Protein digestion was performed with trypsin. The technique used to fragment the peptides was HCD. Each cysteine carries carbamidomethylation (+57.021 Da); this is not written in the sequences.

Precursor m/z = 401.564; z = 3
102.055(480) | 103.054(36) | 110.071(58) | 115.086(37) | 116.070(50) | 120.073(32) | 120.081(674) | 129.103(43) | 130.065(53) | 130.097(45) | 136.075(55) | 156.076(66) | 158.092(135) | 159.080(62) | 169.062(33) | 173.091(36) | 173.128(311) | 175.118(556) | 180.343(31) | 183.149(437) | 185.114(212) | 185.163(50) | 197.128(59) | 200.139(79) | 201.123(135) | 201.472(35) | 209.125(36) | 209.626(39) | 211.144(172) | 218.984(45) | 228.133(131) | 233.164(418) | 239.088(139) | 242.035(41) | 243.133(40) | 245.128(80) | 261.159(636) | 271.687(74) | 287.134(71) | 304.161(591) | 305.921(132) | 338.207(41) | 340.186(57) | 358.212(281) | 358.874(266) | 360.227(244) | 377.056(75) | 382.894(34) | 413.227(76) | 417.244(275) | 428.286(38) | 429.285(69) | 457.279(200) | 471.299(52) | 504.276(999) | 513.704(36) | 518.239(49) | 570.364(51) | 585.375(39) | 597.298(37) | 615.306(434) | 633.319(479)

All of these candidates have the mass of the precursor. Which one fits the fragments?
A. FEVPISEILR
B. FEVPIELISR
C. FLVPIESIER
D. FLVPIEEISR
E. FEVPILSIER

FLVPIESIER, labeled C.

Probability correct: 99%
Peaks accounted for: [(504.276, "y4"), (120.081, "immonium F"), (261.159, "b2"), (304.161, "y2"), (175.118, "y1"), (102.055, "immonium E"), (633.319, "y5"), (183.149, "internal PI-CO"), (615.306, "y5-H2O"), (233.164, "a2"), (173.128, "internal SI-CO"), (417.244, "y3"), (360.227, "b3"), (457.279, "b4"), (211.144, "internal PI"), (201.123, "internal SI"), (158.092, "y1-NH3"), (413.227, "y7-H2O++"), (287.134, "y2-NH3"), (429.285, "a4"), (197.128, "internal VP"), (340.186, "internal PIE"), (570.364, "b5"), (243.133, "internal IE"), (209.125, "y3++")]